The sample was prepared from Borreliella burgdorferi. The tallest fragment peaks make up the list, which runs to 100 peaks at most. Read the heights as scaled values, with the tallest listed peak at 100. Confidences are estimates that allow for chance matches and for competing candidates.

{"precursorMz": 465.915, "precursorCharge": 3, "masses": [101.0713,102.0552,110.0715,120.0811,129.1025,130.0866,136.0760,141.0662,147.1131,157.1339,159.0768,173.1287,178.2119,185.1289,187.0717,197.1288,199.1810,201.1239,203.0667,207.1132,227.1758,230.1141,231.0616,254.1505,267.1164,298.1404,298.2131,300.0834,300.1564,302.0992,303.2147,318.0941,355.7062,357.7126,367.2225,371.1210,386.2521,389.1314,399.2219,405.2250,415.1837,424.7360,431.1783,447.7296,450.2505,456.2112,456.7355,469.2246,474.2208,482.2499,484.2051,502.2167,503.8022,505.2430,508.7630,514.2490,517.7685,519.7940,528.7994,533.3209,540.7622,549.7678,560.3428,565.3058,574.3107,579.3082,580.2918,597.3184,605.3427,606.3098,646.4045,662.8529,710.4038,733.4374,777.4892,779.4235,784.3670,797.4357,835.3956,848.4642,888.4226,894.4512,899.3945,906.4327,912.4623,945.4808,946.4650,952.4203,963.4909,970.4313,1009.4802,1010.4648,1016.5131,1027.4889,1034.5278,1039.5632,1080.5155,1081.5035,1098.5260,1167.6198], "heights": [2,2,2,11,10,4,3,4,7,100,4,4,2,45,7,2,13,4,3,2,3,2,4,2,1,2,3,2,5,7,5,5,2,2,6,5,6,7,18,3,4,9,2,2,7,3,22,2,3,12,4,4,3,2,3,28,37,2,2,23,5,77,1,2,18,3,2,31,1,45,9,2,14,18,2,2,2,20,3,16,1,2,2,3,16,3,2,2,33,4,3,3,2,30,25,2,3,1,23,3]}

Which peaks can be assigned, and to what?
147.1131 y1, 303.2147 y2, 450.2505 y3, 597.3184 y4, 710.4038 y5, 355.7062 y5++, 797.4357 y6, 399.2219 y6++, 912.4623 y7, 456.7355 y7++, 1027.4889 y8, 514.2490 y8++, 1098.5260 y9, 549.7678 y9++, 606.3098 y10++, 662.8529 y11++, 185.1289 b2, 298.2131 b3, 129.1025 y1-H2O, 130.0866 y1-NH3, 386.2521 y3-CH4SO, 533.3209 y4-CH4SO, 579.3082 y4-H2O, 580.2918 y4-NH3, 646.4045 y5-CH4SO, 733.4374 y6-CH4SO, 779.4235 y6-H2O, 367.2225 y6-CH4SO++, 848.4642 y7-CH4SO, 894.4512 y7-H2O, 424.7360 y7-CH4SO++, 447.7296 y7-H2O++, 963.4909 y8-CH4SO, 1009.4802 y8-H2O, 1010.4648 y8-NH3, 482.2499 y8-CH4SO++, 505.2430 y8-H2O++, 1034.5278 y9-CH4SO, 1080.5155 y9-H2O, 1081.5035 y9-NH3, 517.7685 y9-CH4SO++, 540.7622 y9-H2O++, 574.3107 y10-CH4SO++, 157.1339 a2, 159.0768 AD-CO internal, 173.1287 SL-CO internal, 187.0717 AD internal, 199.1810 LI-CO internal, 201.1239 SL internal, 203.0667 DS internal, 227.1758 LI internal, 231.0616 DD internal, 300.0834 DDS-H2O internal, 300.1564 IAD internal, 302.0992 ADD internal, 318.0941 DDS internal, 389.1314 ADDS internal, 415.1837 IADD internal, 431.1783 DDSL internal, 120.0811 immonium F

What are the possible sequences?
ALIADDSLFM(ox)RK, high

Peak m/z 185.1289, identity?
m/z 185.1289 is assigned as b2, that is, the first 2 residues (AL), charge 1+.

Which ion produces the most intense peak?
Peak at m/z 157.1339, assigned a2: the first 2 residues (AL), charge 1+, minus CO.

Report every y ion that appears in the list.
y1, y2, y3, y4, y5, y6, y7, y8, y9, y10 and y11.

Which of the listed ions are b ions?
b2 and b3.